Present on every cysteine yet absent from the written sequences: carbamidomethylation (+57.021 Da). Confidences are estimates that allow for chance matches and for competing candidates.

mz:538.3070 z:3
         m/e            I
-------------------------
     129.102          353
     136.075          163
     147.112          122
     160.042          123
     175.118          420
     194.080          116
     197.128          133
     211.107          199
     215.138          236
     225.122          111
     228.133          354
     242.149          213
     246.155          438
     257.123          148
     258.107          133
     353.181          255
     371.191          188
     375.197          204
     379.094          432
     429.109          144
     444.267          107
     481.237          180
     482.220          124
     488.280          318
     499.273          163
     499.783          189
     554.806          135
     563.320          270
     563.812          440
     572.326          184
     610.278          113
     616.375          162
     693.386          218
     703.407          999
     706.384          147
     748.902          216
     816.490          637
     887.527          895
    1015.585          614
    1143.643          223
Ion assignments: 175.12: y(1), 246.16: y(2), 375.20: y(3), 488.28: y(4), 616.38: y(5), 703.41: y(6), 816.49: y(7), 887.53: y(8), 444.27: y(8) 2+, 1015.59: y(9), 1143.64: y(10), 572.33: y(10) 2+, 693.39: y(12) 2+, 228.13: b(2), 563.32: b(10) 2+, 499.78: y(9)-NH3 2+, 563.81: y(10)-NH3 2+, 748.90: y(13)-NH3 2+, 211.11: b(2)-NH3, 554.81: b(10)-NH3 2+, 242.15: int. LQ, 257.12: int. QQ, 258.11: int. QE, 353.18: int. QEL-H2O, 371.19: int. QEL
Possible sequences:
  VQELQQAISKLEAR: 0.99
PTMs: none
Matched intensity: 75%
From protein: Elongation factor 1-delta (EEF1D, P29692)
Precursor neutral mass: 1611.899 Da
Residues the ladder does not order: V1-Q2, E3-L4

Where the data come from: The sample originates from Homo sapiens. Experimental condition: clinical group: histologically normal; time: fetal; material: testis; extract: basic reversed-phase peptide fractionation; method: basic reversed-phase fractionation, LTQ Orbitrap Elite; fraction: 14. The technique used to fragment the peptides was HCD.